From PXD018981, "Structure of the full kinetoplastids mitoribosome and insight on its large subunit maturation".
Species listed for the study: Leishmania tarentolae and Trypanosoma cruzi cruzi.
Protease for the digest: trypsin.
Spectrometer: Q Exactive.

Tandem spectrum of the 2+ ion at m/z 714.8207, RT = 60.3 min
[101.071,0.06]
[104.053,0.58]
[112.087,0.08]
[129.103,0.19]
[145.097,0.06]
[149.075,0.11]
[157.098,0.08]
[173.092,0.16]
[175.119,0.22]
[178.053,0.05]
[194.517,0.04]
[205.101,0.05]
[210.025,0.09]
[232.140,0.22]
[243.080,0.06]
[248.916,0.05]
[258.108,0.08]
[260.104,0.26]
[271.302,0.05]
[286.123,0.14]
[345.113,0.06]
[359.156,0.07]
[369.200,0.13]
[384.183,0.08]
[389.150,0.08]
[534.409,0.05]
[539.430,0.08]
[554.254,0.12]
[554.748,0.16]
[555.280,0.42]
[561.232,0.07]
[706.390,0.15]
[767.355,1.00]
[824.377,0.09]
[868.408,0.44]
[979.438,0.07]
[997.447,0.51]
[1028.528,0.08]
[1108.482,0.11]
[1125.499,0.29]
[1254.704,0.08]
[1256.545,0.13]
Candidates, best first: {"ATMQETPDWHGR": "firm"}
Mods: none
Molecular formula: C60H89N19O20S
Monoisotopic mass: 1427.6252 Da
Precursor error: +1.2 ppm
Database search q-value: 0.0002
Precursor neutral mass: 1427.627 Da
Fragment matches:
imm Q	101.071
imm M	104.053
imm R-NH3	112.087
a2	145.097
b2	173.092
y1	175.119
y2	232.140
int QE	258.108
int MQ	260.104
b3-H2O	286.123
int QET	359.156
y3	369.200
y6++	384.183
int MQE	389.150
y9-H2O++	554.254
y9-NH3++	554.748
y4	555.280
b5	561.232
y6	767.355
y7	868.408
y8-H2O	979.438
y8	997.447
y9-NH3	1108.482
y9	1125.499
y10	1256.545